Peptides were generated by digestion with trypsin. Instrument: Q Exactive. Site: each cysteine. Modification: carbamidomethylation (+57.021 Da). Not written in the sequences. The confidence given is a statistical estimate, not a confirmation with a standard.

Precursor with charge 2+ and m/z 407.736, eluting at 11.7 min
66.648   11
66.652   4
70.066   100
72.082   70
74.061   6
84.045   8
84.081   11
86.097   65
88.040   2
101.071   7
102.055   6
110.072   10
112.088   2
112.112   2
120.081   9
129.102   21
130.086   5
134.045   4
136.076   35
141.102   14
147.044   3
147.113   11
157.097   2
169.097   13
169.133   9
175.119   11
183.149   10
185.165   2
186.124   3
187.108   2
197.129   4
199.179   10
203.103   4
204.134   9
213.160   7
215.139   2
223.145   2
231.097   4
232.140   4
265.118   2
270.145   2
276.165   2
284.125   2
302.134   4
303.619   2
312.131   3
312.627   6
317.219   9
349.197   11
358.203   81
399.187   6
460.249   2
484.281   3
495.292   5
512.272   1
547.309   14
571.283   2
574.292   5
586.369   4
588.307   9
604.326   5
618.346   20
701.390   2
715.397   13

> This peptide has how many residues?
Residue count: 8.

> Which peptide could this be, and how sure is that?
VPATELGK, probability 99%

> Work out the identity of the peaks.
imm P (70.07), imm V (72.08), imm T (74.06), imm E-H2O (84.05), imm K-NH3 (84.08), imm L/I (86.10), imm E (102.06), y1-H2O (129.10), y1-NH3 (130.09), internal PA-CO (141.10), y1 (147.11), internal PA (169.10), a2 (169.13), y2-H2O (186.12), y2-NH3 (187.11), b2 (197.13), internal TE-CO (203.10), y2 (204.13), internal TE (231.10), internal PAT (270.15), internal ATE-H2O (284.13), internal ATE (302.13), y3 (317.22), y7-H2O++ (349.20), y7++ (358.20), internal PATE (399.19), internal PATEL (512.27), y5 (547.31), y6 (618.35), y7 (715.40)

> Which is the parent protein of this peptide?
Fibronectin type III domain protein (MXAN_4796, Q1D315), residues 165 to 172.

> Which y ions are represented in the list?
y1, y2, y3, y5, y6 and y7.

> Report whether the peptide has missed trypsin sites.
No site was missed.

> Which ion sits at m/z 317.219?
m/z: 317.219 | Ion: y3 | Description: the last 3 residues (LGK), charge 1+